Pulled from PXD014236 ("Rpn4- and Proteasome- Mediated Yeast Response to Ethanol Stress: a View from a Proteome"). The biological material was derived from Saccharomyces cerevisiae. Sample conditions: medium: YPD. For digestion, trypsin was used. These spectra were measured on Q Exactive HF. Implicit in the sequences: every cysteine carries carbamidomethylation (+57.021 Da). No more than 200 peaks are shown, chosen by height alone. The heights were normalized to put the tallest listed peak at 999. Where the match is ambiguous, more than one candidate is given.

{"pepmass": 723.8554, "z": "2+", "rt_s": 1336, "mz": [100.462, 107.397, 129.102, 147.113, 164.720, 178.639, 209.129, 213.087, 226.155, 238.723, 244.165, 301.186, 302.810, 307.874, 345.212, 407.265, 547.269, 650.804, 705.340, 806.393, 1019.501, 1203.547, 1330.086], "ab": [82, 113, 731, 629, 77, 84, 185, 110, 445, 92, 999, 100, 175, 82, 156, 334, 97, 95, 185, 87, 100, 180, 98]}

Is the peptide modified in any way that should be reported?
No modifications to list.

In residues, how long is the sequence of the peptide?
A total of 15 residues.

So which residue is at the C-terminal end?
Lysine (K).

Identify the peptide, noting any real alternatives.
KPSDGTGVSASDTPK
Estimated confidence: near certain, 98%

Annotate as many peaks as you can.
147.113 = y1; 244.165 = y2; 345.212 = y3; 547.269 = y5; 705.340 = y7; 1019.501 = y11; 226.155 = b2; 1203.547 = b13; 650.804 = b14^2+; 129.102 = y1-H2O; 209.129 = b2-NH3

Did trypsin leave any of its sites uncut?
Zero.

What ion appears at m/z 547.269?
m/z: 547.269 | Ion: y5 | Description: the last 5 residues (SDTPK), charge 1+